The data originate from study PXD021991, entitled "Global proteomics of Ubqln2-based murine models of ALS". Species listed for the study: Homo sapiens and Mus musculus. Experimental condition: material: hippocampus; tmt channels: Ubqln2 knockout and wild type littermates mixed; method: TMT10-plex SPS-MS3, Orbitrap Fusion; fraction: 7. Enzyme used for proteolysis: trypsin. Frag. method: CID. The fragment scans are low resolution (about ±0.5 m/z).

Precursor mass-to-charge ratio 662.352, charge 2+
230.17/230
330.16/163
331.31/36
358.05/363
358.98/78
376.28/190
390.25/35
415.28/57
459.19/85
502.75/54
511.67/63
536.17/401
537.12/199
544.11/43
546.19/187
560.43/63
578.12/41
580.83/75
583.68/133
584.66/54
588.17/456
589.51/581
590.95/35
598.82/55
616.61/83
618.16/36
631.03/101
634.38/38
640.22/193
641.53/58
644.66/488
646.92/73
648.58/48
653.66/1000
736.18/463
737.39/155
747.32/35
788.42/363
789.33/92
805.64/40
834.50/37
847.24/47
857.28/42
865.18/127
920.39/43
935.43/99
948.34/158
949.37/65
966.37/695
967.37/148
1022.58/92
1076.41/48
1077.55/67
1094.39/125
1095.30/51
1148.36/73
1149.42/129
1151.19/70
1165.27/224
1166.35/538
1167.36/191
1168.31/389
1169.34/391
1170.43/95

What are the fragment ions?
330.16 (a1) | 358.05 (b1) | 358.98 (b1 isotope) | 376.28 (y1) | 459.19 (b2) | 536.17 (y2) | 588.17 (b3) | 653.66 (parent-H2O(2+)) | 736.18 (y4) | 788.42 (b5) | 789.33 (b5 isotope) | 847.24 (y5-H2O) | 865.18 (y5) | 920.39 (a6) | 948.34 (b6) | 966.37 (y6) | 967.37 (y6 isotope)

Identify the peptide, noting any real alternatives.
- (tmt)-QTEAEC(cam)K(tmt), probability 0.90

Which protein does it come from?
Voltage-dependent L-type calcium channel subunit alpha-1C (CACNA1C, Q13936, Homo sapiens), residues 1084 to 1090 (shared; other genes: 1).

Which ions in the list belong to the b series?
b1, b2, b3, b5 and b6.